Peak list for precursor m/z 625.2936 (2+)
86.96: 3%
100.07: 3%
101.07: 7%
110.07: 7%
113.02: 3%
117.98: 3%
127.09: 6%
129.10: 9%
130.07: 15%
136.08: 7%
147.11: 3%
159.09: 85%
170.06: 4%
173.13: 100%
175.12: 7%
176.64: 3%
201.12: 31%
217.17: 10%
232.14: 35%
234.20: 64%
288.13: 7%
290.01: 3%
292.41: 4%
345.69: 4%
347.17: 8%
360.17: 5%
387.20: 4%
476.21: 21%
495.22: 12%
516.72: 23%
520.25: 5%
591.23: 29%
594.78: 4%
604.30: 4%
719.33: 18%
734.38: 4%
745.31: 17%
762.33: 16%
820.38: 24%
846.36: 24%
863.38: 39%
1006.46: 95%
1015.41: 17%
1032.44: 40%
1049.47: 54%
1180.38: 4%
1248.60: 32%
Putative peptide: TVWTK(carb)DEDGR 90%
Theoretical neutral mass: 1248.5735 Da
Error: -0.7 ppm
Share of listed intensity explained: 59%
Cleavages seen: 8 of 9
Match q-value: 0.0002
Source protein: Aconitate hydratase A (acnA, Q9I3F5)
Protein's organism: Pseudomonas aeruginosa
Measured neutral mass: 1248.573 Da
Stretches of unproven order: T1-V2
Assigned peaks: 159.09 W immonium, 173.13 a2, 175.12 y1, 201.12 b2, 232.14 y2, 288.13 internal WT, 347.17 y3, 387.20 b3, 476.21 y4, 516.72 y8-NH3++, 591.23 y5, 745.31 y6-NH3, 762.33 y6, 846.36 y7-NH3, 863.38 y7, 1032.44 y8-NH3, 1049.47 y8

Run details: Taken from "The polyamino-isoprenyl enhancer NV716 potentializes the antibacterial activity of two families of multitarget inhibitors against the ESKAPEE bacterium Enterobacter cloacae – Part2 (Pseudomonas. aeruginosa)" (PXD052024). In terms of species, the sample is from Pseudomonas aeruginosa BWHPSA046. Proteolysis was carried out with trypsin. The instrument in this experiment was Q Exactive Plus. The peak lists were processed by MaxQuant, which moves fragments of known charge to their 1+ m/z.